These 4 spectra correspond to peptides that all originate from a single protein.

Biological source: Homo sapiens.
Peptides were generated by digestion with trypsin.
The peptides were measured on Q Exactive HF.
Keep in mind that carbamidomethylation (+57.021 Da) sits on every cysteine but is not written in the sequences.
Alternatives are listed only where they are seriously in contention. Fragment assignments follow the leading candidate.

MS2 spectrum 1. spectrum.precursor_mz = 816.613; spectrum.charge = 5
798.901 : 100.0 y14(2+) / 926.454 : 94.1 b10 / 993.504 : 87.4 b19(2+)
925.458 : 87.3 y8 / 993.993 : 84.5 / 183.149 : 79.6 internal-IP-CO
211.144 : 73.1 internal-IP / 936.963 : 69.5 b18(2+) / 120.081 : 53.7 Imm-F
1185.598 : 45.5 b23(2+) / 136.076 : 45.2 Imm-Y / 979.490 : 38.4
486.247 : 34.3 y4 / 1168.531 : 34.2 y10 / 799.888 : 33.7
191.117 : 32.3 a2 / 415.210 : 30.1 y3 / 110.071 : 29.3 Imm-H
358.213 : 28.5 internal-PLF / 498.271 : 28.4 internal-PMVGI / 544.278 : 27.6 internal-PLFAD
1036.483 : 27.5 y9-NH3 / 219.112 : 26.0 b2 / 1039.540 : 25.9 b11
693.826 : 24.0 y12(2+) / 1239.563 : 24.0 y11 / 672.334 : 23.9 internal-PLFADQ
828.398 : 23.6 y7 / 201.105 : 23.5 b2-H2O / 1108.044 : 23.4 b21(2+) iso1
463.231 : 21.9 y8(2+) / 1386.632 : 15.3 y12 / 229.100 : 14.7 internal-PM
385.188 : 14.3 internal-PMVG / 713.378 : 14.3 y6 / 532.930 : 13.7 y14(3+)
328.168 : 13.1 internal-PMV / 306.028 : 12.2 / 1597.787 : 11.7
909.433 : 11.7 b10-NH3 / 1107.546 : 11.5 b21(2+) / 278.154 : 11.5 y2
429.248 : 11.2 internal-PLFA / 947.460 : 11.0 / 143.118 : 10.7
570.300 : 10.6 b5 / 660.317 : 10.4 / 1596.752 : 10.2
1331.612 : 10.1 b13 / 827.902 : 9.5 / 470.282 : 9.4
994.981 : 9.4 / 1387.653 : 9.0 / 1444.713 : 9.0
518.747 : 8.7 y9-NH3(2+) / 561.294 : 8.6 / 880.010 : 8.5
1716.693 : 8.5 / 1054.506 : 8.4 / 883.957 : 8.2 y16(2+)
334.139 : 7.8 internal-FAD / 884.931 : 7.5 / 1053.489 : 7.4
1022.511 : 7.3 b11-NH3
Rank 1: AFITHGGANGIYEAIYHGIPMVGIPLFADQPDNIAHMK [very strong]

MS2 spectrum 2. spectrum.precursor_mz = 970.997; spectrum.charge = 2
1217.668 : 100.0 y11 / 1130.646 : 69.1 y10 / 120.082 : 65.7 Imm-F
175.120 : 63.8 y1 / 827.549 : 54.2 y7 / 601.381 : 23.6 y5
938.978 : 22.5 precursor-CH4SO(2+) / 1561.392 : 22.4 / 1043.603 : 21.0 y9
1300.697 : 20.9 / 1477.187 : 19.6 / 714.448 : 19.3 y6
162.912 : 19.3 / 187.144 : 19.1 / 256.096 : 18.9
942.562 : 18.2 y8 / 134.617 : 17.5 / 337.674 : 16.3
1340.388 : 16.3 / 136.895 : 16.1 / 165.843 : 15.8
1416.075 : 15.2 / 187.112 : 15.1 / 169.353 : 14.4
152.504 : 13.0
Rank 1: VDFNTM(+15.99)SSTDLLNALKR [strong]

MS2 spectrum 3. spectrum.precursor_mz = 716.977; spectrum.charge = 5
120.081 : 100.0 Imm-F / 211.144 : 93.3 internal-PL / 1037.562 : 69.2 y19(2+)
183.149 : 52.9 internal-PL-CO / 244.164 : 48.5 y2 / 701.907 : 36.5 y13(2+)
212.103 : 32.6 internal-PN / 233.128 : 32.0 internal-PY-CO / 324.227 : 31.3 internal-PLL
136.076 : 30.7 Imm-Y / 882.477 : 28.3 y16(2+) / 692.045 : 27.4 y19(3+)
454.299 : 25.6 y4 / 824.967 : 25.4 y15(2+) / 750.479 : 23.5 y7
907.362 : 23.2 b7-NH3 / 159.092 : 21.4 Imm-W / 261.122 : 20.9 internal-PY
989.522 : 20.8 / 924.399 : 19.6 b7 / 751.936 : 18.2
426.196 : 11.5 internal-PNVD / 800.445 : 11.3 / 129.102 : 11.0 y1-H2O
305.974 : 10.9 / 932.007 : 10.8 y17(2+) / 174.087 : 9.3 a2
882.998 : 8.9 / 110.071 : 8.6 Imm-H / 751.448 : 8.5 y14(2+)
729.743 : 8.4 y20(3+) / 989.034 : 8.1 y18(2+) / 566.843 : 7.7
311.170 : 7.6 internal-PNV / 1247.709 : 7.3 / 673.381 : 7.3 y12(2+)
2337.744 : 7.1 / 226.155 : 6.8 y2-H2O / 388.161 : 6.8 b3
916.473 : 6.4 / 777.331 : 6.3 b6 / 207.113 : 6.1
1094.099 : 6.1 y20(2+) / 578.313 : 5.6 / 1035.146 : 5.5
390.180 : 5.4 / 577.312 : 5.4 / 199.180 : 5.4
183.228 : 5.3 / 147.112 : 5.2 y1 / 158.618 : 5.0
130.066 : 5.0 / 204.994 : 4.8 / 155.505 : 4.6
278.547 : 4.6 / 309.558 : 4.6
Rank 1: NSWNFQFPYPLLPNVDFVGGLHCKPAKPLPK [very strong]

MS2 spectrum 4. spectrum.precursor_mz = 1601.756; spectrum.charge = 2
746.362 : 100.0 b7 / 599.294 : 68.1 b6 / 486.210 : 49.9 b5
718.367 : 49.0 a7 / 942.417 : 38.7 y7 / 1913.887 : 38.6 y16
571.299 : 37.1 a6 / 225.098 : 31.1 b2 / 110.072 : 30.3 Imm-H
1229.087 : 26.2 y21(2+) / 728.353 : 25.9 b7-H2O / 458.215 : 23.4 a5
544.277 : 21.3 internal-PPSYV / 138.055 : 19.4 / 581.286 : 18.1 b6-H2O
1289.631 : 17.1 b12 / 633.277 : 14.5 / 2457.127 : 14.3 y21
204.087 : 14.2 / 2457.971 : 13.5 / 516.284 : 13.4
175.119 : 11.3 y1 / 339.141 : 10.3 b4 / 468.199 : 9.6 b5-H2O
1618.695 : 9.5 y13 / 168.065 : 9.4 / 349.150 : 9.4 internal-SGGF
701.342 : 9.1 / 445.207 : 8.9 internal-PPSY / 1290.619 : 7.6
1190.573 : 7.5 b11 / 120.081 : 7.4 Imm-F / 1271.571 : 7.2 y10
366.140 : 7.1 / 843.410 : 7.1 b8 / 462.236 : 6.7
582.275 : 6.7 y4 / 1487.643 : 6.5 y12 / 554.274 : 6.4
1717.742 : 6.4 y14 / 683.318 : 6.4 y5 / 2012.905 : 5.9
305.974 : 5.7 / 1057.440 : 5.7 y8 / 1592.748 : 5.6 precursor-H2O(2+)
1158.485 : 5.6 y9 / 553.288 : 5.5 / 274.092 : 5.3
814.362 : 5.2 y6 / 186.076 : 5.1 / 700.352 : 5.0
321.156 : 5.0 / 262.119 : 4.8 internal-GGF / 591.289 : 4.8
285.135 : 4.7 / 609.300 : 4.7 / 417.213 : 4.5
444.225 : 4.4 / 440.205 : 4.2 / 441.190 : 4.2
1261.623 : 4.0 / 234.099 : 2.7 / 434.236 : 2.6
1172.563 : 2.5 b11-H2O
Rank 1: HSGGFIFPPSYVPVVMSELTDQMTFMER [very strong]

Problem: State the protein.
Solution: UDP-glucuronosyltransferase 2B7 (UGT2B7, P16662).

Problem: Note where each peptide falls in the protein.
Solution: HSGGFIFPPSYVPVVMSELTDQMTFMER (183-210), NSWNFQFPYPLLPNVDFVGGLHCKPAKPLPK (260-290), AFITHGGANGIYEAIYHGIPMVGIPLFADQPDNIAHMK (370-407), VDFNTMSSTDLLNALKR (415-431).

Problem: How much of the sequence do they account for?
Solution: Of 529 residues, they cover 114 (22%).